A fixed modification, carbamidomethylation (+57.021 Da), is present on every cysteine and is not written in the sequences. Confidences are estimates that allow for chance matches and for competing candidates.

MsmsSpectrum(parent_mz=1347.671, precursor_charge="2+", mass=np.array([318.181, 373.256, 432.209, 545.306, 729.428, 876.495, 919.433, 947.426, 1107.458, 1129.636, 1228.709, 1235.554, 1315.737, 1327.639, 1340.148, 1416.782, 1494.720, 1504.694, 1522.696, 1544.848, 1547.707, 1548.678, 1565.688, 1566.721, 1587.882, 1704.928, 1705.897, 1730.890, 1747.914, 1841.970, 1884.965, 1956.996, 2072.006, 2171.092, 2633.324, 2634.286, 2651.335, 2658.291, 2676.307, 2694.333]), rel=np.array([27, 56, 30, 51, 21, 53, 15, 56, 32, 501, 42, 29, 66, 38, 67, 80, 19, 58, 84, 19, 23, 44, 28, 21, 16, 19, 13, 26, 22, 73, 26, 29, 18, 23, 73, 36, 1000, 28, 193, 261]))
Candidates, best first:
1) GFIYVDDHCK[+43.0058]TSVPGVFAIGDVVR: 90%
Mods: carbamylation on K10
Elemental formula: C121H184N32O36S
Calculated monoisotopic mass: 2693.3272 Da
Explained intensity: 43%
Bonds covered: 12 of 23
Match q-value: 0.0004
Protein's organism: Pseudomonas aeruginosa
Measured neutral mass: 2693.327 Da
Ions assigned:
373.256  y3
545.306  y5
729.428  y7
876.495  y8
1129.636  y11
1228.709  y12
1315.737  y13
1416.782  y14
1587.882  y15
1747.914  y16
1884.965  y17
318.181  b3
947.426  b8
1107.458  b9
1730.890  y16-NH3
1547.707  b13-H2O
1548.678  b13-NH3
919.433  a8
2694.333  p

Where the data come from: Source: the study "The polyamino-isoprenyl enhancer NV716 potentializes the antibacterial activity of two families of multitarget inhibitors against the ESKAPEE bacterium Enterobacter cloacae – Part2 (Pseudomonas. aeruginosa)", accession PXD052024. Taxon: Pseudomonas aeruginosa BWHPSA046. Experimental condition: strain: PAO1; material: total cell lysate; extract: streptavidin enrichment of desthiobiotin-clicked proteins. Peptides were generated by digestion with trypsin. MS/MS acquired on Q Exactive Plus. Peaks come from MaxQuant's processed lists, in which most multiply charged fragments are given as 1+.